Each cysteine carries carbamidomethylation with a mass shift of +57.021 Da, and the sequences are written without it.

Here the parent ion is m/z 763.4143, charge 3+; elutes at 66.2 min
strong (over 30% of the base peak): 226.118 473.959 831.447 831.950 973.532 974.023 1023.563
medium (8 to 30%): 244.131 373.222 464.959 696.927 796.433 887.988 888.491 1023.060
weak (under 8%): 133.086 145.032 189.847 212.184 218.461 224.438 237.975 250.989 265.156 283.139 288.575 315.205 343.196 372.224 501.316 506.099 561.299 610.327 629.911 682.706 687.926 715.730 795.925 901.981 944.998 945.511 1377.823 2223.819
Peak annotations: b(3)-H2O = 226.118 | b(3) = 244.131 | a(4) = 315.205 | b(4) = 343.196 | y(6)++ = 372.224 | y(4) = 501.316 | b(7)-NH3 = 610.327 | y(14)++ = 795.925 | y(15)++ = 831.447 | y(15)++ 13C = 831.950 | y(16)++ = 887.988 | y(16)++ 13C = 888.491 | y(17)++ = 944.998 | y(18)++ = 973.532 | y(19)++ = 1023.060
Peptide: GSVVGNLATDLGFSVQELPTRK
Est. probability: 0.90
Elemental formula: C100H166N28O33; Precursor mass error: +1.7 ppm; Bond coverage: 8 of 21; Observed mass: 2287.221 Da; Stretches of unproven order: G1-V3, T9-Q16, E17-L18, P19-K22

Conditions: Sample organism: Homo sapiens. Digestion: trypsin. MS2 fragmentation method: HCD.